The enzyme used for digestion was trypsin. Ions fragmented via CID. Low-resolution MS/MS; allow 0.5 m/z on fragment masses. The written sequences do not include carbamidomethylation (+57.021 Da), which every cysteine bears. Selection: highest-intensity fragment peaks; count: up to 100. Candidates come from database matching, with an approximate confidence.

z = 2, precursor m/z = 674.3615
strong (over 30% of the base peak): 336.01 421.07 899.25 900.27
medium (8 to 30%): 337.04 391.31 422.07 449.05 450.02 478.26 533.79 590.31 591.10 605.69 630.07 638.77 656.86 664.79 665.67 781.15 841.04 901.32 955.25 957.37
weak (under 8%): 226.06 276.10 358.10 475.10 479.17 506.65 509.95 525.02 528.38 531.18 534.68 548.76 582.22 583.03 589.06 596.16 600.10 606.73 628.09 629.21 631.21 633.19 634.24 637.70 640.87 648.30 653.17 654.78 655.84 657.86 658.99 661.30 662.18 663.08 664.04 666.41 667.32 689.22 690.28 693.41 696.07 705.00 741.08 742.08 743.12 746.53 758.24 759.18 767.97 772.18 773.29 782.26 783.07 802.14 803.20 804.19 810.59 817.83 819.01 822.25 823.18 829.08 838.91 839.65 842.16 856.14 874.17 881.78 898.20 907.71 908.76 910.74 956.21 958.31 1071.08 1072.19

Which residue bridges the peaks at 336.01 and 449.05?
The spacing comes out at 113.04. That corresponds to leucine or isoleucine (L/I), residue mass 113.08.

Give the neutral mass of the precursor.
1346.708 Da. Working: subtract the proton mass 1.00728 from the m/z, then multiply by 2.

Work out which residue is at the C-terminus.
That is lysine (K).

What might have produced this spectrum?
YGDIPLVDLQSK
ID confidence: near certain

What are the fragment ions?
336.01 (b3); 421.07 (a4); 449.05 (b4); 450.02 (b4 13C); 475.10 (y4); 590.31 (y5); 689.22 (y6); 690.28 (y6 13C); 758.24 (b7); 899.25 (y8); 900.27 (y8 13C)

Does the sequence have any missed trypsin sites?
Missed cleavages: none.

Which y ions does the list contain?
y4, y5, y6 and y8.

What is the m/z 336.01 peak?
At m/z 336.01 the ion is b3, which denotes the first 3 residues (YGD), charge 1+.

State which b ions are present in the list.
b3, b4 and b7.